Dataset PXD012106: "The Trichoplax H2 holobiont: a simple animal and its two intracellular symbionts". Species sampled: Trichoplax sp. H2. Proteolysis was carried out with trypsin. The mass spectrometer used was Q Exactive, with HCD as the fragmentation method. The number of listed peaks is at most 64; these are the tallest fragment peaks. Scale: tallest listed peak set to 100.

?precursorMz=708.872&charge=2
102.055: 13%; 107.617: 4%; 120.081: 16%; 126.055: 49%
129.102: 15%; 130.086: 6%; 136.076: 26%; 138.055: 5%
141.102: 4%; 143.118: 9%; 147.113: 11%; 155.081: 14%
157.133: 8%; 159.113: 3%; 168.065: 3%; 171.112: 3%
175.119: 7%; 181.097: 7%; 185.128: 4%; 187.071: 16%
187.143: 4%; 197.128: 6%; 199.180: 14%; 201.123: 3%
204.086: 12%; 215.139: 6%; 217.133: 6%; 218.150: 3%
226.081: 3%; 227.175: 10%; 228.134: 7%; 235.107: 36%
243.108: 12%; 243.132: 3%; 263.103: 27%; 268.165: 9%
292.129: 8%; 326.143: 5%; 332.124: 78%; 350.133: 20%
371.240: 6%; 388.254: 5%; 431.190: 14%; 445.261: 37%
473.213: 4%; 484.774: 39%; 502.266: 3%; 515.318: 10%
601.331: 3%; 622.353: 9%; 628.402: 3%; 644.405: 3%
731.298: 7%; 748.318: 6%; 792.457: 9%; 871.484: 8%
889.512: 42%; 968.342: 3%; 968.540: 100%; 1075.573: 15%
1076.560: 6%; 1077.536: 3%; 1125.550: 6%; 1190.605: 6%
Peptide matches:
- DFSVPGGELGPTLK	0.99
Share of listed intensity explained: 55%; Bonds covered: 7 of 13; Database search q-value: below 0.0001; Protein match: long-chain-fatty-acid--CoA ligase (TRIADDRAFT_49993, B3RRR3); Location: 560-573; Measured neutral mass: 1415.729 Da
What each peak is:
102.055: 13% "imm E"; 107.617: 4% "?"; 120.081: 16% "imm F"; 126.055: 49% "?"
129.102: 15% "y1-H2O+"; 130.086: 6% "y1-NH3+"; 136.076: 26% "?"; 138.055: 5% "?"
141.102: 4% "?"; 143.118: 9% "int. LG-CO"; 147.113: 11% "y1+"; 155.081: 14% "int. PG"
157.133: 8% "?"; 159.113: 3% "?"; 168.065: 3% "?"; 171.112: 3% "int. LG"
175.119: 7% "?"; 181.097: 7% "?"; 185.128: 4% "?"; 187.071: 16% "int. GE"
187.143: 4% "int. TL-CO"; 197.128: 6% "int. VP"; 199.180: 14% "?"; 201.123: 3% "?"
204.086: 12% "?"; 215.139: 6% "int. TL"; 217.133: 6% "?"; 218.150: 3% "?"
226.081: 3% "?"; 227.175: 10% "?"; 228.134: 7% "?"; 235.107: 36% "a2+"
243.108: 12% "?"; 243.132: 3% "int. EL"; 263.103: 27% "b2+"; 268.165: 9% "int. LGP"
292.129: 8% "?"; 326.143: 5% "?"; 332.124: 78% "b3-H2O+"; 350.133: 20% "b3+"
371.240: 6% "?"; 388.254: 5% "?"; 431.190: 14% "b4-H2O+"; 445.261: 37% "?"
473.213: 4% "?"; 484.774: 39% "y10++"; 502.266: 3% "?"; 515.318: 10% "y5+"
601.331: 3% "?"; 622.353: 9% "?"; 628.402: 3% "y6+"; 644.405: 3% "?"
731.298: 7% "?"; 748.318: 6% "?"; 792.457: 9% "?"; 871.484: 8% "y9+"
889.512: 42% "?"; 968.342: 3% "?"; 968.540: 100% "y10+"; 1075.573: 15% "?"
1076.560: 6% "?"; 1077.536: 3% "?"; 1125.550: 6% "?"; 1190.605: 6% "?"